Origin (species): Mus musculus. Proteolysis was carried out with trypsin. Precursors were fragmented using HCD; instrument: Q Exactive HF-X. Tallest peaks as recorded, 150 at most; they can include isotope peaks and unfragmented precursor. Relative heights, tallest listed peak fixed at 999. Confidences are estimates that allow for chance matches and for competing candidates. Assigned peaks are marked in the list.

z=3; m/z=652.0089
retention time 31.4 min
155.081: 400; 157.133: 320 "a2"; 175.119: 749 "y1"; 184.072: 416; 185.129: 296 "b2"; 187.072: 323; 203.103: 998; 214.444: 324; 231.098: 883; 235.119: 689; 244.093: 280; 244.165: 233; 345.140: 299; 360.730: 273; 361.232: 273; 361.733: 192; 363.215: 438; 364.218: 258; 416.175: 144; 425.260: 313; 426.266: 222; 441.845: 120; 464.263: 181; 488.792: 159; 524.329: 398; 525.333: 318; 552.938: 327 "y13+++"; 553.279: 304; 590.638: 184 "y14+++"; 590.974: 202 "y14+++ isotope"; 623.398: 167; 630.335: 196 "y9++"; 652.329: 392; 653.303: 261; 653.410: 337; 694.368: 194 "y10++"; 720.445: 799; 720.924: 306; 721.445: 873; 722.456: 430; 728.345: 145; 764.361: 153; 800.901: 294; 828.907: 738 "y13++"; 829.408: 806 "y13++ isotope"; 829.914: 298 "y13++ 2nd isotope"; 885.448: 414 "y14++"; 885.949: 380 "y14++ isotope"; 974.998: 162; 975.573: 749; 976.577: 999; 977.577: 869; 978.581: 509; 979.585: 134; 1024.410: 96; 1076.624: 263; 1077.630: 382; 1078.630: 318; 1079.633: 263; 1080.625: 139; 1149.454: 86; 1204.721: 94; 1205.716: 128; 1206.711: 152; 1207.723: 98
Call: ALIGPDQKEYHRELER
Certainty: 90%
Chemical formula: C85H136N26O27
Theoretical neutral mass: 1953.0068 Da
Precursor error: -1.0 ppm
Backbone bonds with an ion: 5 of 15
Protein: Dedicator of cytokinesis protein 6 (Dock6, Q8VDR9)
Protein positions: 2023-2038
Measured neutral mass: 1953.005 Da